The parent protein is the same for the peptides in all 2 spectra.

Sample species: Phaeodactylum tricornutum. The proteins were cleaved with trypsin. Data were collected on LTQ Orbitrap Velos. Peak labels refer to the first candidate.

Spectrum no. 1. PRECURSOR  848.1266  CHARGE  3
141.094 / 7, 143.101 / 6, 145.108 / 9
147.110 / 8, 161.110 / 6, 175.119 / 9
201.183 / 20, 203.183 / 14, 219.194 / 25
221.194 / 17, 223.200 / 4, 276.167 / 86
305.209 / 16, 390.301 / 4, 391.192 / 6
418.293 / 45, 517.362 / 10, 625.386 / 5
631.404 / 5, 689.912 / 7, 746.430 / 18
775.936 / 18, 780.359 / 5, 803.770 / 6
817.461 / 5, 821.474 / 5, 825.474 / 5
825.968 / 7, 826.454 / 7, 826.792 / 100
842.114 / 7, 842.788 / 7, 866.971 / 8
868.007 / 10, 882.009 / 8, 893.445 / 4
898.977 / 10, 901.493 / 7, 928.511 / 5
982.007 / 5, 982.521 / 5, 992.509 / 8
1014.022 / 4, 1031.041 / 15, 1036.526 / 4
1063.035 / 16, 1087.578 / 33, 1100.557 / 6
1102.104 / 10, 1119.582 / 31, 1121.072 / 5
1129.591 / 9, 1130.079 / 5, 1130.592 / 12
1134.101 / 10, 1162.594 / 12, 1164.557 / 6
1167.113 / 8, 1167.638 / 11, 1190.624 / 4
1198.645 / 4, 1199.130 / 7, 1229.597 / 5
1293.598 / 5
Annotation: 826.792 precursor-CH4SO^3, 276.167 y2, 418.293 b1, 775.936 b9^2, 746.430 b4, 1063.035 y16^2, 1031.041 y16-CH4SO^2, 517.362 b2, 1134.101 b15^2, 898.977 y13^2, 175.119 y1, 882.009 b11^2, 866.971 y13-CH4SO^2, 992.509 y8, 842.114 precursor-H2O^3, 689.912 b7^2, 1164.557 y10, 391.192 y3, 1100.557 y10-CH4SO, 825.474 b10^2, 1229.597 y11-CH4SO, 625.386 b6^2, 817.461 b5, 928.511 y8-CH4SO, 1293.598 y11, 780.359 y6, 631.404 b3, 893.445 y7, 390.301 a1
Candidates:
* [iTRAQ8plex]-IVNDAK[iTRAQ8plex]EGDVIM[Oxidation]LEN[Deamidated]TR (0.99)

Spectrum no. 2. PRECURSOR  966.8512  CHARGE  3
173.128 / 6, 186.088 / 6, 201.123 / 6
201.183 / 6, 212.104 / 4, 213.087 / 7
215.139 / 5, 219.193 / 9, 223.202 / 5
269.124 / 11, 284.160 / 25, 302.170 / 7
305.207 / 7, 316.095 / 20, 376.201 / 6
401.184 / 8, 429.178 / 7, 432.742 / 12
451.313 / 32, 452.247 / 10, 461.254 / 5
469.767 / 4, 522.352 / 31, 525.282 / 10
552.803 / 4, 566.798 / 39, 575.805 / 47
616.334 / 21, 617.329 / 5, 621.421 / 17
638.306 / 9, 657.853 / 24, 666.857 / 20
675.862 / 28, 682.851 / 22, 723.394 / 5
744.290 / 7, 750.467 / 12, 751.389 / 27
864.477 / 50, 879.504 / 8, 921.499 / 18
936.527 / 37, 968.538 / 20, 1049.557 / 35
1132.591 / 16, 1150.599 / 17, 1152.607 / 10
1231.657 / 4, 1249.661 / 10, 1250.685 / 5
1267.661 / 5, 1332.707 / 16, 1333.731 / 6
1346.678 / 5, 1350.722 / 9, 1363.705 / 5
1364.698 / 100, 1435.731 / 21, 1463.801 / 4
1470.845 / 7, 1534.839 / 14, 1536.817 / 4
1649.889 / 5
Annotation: 1364.698 y10, 864.477 b5, 936.527 y6, 1049.557 b7, 451.313 y1, 522.352 y2, 751.389 b4, 284.160 internal-TVT-H2O, 682.851 y10^2, 1435.731 y11, 316.095 internal-PDC, 921.499 b6, 1150.599 b8, 621.421 y3, 1332.707 b10-H2O, 1132.591 b8-H2O, 1534.839 b12, 750.467 y4, 1249.661 b9, 1152.607 y8, 452.247 b1, 1350.722 b10, 638.306 b3, 879.504 y5, 429.178 internal-PDCI, 1470.845 b12-CH4SO, 213.087 internal-PD, 302.170 internal-TVT, 173.128 internal-TV-CO, 201.123 internal-TV, 186.088 internal-GQ, 723.394 a4, 1267.661 y9, 215.139 internal-TL, 1346.678 y10-H2O, 1463.801 b11, 1231.657 b9-H2O
Candidates:
* [iTRAQ8plex]-M[Oxidation]GELLGQTVTLAPDCIGEEVAK[iTRAQ8plex] (0.99)

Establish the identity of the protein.
Phosphoglycerate kinase (PGK1, Q9M7P7).

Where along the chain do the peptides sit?
MGELLGQTVTLAPDCIGEEVAK (123-144), IVNDAKEGDVIMLENTR (145-161).

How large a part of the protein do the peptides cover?
Coverage: 39 of 441 residues, 9%.